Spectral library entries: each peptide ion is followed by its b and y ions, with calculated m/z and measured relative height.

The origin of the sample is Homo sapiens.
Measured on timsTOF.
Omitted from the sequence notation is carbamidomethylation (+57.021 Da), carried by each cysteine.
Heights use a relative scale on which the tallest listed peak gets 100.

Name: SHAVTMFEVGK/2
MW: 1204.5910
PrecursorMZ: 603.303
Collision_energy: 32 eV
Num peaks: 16
225.098 100 b(2)
296.135 59 b(3)
303.203 60 y(3)
395.204 92 b(4)
432.245 57 y(4)
496.251 31 b(5)
579.314 67 y(5)
627.292 25 b(6)
710.354 41 y(6)
774.360 47 b(7)
811.402 46 y(7)
903.403 38 b(8)
910.470 20 y(8)
981.507 56 y(9)
1002.471 41 b(9)
1059.493 26 b(10)

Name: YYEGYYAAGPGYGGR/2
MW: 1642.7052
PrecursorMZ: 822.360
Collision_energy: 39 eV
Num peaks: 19
289.162 42 y(3)
327.134 83 b(2)
452.225 55 y(4)
456.177 26 b(3)
509.247 47 y(5)
513.198 70 b(4)
606.299 57 y(6)
663.321 74 y(7)
676.261 78 b(5)
734.358 91 y(8)
805.395 100 y(9)
839.325 24 b(6)
910.362 35 b(7)
968.458 51 y(10)
981.399 53 b(8)
1038.420 32 b(9)
1131.522 48 y(11)
1188.543 75 y(12)
1317.586 19 y(13)

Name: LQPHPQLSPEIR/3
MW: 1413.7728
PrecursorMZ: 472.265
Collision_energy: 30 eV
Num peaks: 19
242.150 32 b(2)
257.653 12 y(4)²⁺
288.203 31 y(2)
339.203 7 b(3)
417.246 13 y(3)
470.267 28 y(8)²⁺
476.262 21 b(4)
514.298 19 y(4)
538.796 20 y(9)²⁺
564.296 12 b(10)²⁺
573.314 7 b(5)
587.322 22 y(10)²⁺
601.330 14 y(5)
701.373 10 b(6)
714.414 31 y(6)
842.473 11 y(7)
939.526 100 y(8)
1076.585 13 y(9)
1127.584 8 b(10)

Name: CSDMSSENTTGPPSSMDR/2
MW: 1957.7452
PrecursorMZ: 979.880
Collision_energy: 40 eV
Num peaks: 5
363.097 50 b(3)
789.356 76 y(7)
797.244 100 b(7)
1048.473 36 y(10)
1170.404 56 b(11)

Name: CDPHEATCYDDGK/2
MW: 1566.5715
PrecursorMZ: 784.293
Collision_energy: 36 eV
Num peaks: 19
276.065 67 b(2)
319.161 39 y(3)
373.118 20 b(3)
434.188 22 y(4)
510.177 93 b(4)
597.251 38 y(5)
639.219 36 b(5)
710.256 28 b(6)
757.282 31 y(6)
811.304 40 b(7)
858.330 16 y(7)
929.367 100 y(8)
971.335 39 b(8)
1058.410 23 y(9)
1134.398 24 b(9)
1195.468 23 y(10)
1249.425 22 b(10)
1292.521 16 y(11)
1364.452 21 b(11)

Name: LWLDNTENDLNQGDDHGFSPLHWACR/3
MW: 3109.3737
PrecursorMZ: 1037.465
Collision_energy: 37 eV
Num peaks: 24
300.171 27 b(2)
413.255 25 b(3)
528.282 35 b(4)
684.325 51 y(11)²⁺
729.325 65 y(5)
743.372 49 b(6)
891.892 44 y(15)²⁺
939.462 70 y(7)
940.906 100 b(16)²⁺
948.913 82 y(16)²⁺
969.417 46 b(17)²⁺
986.458 14 b(8)
1005.455 57 y(17)²⁺
1026.494 47 y(8)
1101.485 26 b(9)
1119.990 43 y(19)²⁺
1134.993 39 b(20)²⁺
1184.512 58 y(20)²⁺
1214.569 60 b(10)
1235.036 70 y(21)²⁺
1292.057 67 y(22)²⁺
1328.612 52 b(11)
1349.570 44 y(23)²⁺
1406.112 50 y(24)²⁺

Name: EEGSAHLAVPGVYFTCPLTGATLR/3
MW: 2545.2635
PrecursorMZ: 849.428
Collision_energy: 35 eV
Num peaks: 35
389.251 23 y(3)
414.751 36 y(8)²⁺
460.288 22 y(4)
494.766 69 y(9)²⁺
517.309 29 y(5)
524.757 28 b(11)²⁺
545.290 49 y(10)²⁺
574.291 88 b(12)²⁺
618.357 50 y(6)
618.824 46 y(11)²⁺
655.822 98 b(13)²⁺
700.356 71 y(12)²⁺
729.357 36 b(14)²⁺
731.441 39 y(7)
749.890 47 y(13)²⁺
779.880 25 b(15)²⁺
795.363 23 b(8)
826.927 28 y(15)²⁺
828.494 97 y(8)
859.896 25 b(16)²⁺
876.461 21 y(16)²⁺
894.432 47 b(9)
964.964 50 b(18)²⁺
968.522 48 y(18)²⁺
988.524 57 y(9)
1015.488 52 b(19)²⁺
1048.506 29 b(11)
1079.517 66 b(21)²⁺
1089.572 100 y(10)
1130.041 46 b(22)²⁺
1147.574 20 b(12)
1236.641 26 y(11)
1310.638 27 b(13)
1457.706 14 b(14)
1558.754 19 b(15)

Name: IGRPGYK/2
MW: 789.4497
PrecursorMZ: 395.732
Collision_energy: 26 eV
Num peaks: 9
310.176 39 y(2)
327.214 45 b(3)
367.198 31 y(3)
424.267 18 b(4)
464.250 33 y(4)
481.288 40 b(5)
620.352 23 y(5)
644.352 73 b(6)
677.373 100 y(6)

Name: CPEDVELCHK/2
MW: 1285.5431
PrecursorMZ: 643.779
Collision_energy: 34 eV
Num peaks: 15
258.091 43 b(2)
284.172 68 y(2)
387.133 47 b(3)
444.202 55 y(3)
502.160 23 b(4)
557.286 16 y(4)
601.229 23 b(5)
686.329 70 y(5)
730.271 49 b(6)
785.397 41 y(6)
843.355 100 b(7)
900.424 65 y(7)
1003.386 70 b(8)
1029.467 23 y(8)
1126.520 66 y(9)

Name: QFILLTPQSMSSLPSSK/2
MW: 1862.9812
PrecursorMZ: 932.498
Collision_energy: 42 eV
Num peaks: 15
276.134 100 b(2)
389.218 100 b(3)
418.230 54 y(4)
502.302 73 b(4)
615.386 34 b(5)
618.346 50 y(6)
705.378 61 y(7)
716.434 37 b(6)
923.450 44 y(9)
1148.562 65 y(11)
1249.609 29 y(12)
1362.693 56 y(13)
1446.766 33 b(13)
1475.777 25 y(14)
1588.861 20 y(15)

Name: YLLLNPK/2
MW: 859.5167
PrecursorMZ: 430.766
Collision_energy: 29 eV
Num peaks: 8
244.166 81 y(2)
277.155 24 b(2)
358.208 45 y(3)
390.239 10 b(3)
471.293 78 y(4)
584.377 100 y(5)
617.366 25 b(5)
697.461 65 y(6)

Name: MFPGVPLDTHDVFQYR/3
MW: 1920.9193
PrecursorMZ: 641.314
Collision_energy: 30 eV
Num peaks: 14
433.190 39 b(4)
532.259 32 b(5)
533.259 48 y(8)²⁺
590.773 30 y(9)²⁺
613.309 37 y(4)
629.312 74 b(6)
695.841 100 y(11)²⁺
712.378 27 y(5)
745.375 45 y(12)²⁺
822.412 49 y(14)²⁺
827.405 44 y(6)
895.947 34 y(15)²⁺
964.464 31 y(7)
1180.538 8 y(9)

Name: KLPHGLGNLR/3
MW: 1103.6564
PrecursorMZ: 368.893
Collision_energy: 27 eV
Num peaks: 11
288.203 44 y(2)
383.720 100 y(7)²⁺
402.246 20 y(3)
409.238 37 b(8)²⁺
432.246 80 y(8)²⁺
459.267 35 y(4)
533.319 38 b(5)
572.352 95 y(5)
629.373 70 y(6)
766.432 61 y(7)
863.485 17 y(8)